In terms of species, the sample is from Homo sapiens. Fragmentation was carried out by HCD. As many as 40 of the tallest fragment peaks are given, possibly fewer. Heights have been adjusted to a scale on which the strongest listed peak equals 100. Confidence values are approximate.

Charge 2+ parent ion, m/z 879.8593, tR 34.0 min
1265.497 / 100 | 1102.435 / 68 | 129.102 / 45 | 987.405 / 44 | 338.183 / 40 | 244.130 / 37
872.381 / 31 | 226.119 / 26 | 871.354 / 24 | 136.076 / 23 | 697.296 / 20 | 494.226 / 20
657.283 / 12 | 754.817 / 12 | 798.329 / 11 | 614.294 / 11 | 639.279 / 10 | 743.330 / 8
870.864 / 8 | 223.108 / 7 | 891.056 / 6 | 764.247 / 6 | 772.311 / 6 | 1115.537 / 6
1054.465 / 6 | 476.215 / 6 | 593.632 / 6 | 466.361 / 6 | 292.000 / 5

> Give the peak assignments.
y2 +YR = 338.18; y4 +FE = 614.29; y5 +E = 743.33; y6 +E = 872.38; y7 +D = 987.41; y8 +D = 1102.44; y9 +Y = 1265.50; y10^2 +K = 697.30; y11^2 +D = 754.82; y12^2 +S = 798.33; b4 = 494.23; b5 +Y = 657.28; b6 +D = 772.31; b4-H2O = 476.22; b5-H2O = 639.28; a2 = 223.11; precursor-H2O^2 = 870.86; precursor-NH3^2 = 871.35; int. DK = 244.13; immonium Y = 136.08

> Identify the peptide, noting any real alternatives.
#1 YSDKYDDEEFEYR (99%)